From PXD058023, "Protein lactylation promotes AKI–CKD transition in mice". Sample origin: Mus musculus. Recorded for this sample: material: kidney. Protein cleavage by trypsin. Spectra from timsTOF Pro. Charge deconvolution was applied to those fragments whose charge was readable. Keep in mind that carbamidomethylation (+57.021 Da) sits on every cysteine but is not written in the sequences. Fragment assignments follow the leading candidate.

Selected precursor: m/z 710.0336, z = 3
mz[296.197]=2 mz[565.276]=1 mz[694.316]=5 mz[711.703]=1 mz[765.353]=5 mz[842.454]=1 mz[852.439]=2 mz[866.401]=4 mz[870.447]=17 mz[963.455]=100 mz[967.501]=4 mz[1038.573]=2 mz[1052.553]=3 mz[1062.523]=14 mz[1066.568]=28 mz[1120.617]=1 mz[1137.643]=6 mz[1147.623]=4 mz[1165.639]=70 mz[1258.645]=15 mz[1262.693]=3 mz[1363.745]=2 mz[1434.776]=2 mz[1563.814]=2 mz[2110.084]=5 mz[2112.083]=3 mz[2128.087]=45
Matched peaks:
m/z 565.276: y4+
m/z 694.316: y5+
m/z 765.353: y6+
m/z 866.401: y7+
m/z 963.455: y8+
m/z 1062.523: y9+
m/z 1258.645: y11+
m/z 870.447: b8+
m/z 967.501: b9+
m/z 1066.568: b10+
m/z 1165.639: b11+
m/z 1262.693: b12+
m/z 1363.745: b13+
m/z 1434.776: b14+
m/z 1563.814: b15+
m/z 852.439: b8-H2O+
m/z 1147.623: b11-H2O+
m/z 842.454: a8+
m/z 1038.573: a10+
m/z 1137.643: a11+
m/z 2128.087: prec+
m/z 296.197: internal PVV
Best match: FGK(lac)HGGTIPVVPTAEFQDR, probability 40%